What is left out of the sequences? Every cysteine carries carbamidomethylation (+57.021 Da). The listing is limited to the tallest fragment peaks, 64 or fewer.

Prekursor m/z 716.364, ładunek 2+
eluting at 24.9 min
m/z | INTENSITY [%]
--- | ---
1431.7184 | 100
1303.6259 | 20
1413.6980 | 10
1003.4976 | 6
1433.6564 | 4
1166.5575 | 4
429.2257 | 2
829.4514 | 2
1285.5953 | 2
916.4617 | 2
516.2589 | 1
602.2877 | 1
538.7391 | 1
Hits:
  KHYSSANQRMPL, probability 0.99
Modifications: none; Monoisotopic mass: 1430.7089 Da; Bond coverage: 6 of 11; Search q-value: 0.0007; Neutral mass: 1430.713 Da; Stretches of unproven order: A6-M10, P11-L12
Peak labels: 429.2257 b3 | 516.2589 b4 | 602.2877 b10 2+ | 829.4514 y7 | 916.4617 y8 | 1003.4976 y9 | 1166.5575 y10 | 1285.5953 y11-H2O | 1303.6259 y11 | 1431.7184 parent

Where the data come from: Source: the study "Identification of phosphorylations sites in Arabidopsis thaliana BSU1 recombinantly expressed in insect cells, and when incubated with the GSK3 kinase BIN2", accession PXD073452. Organism(s): Arabidopsis thaliana. Proteins were digested with chymotrypsin.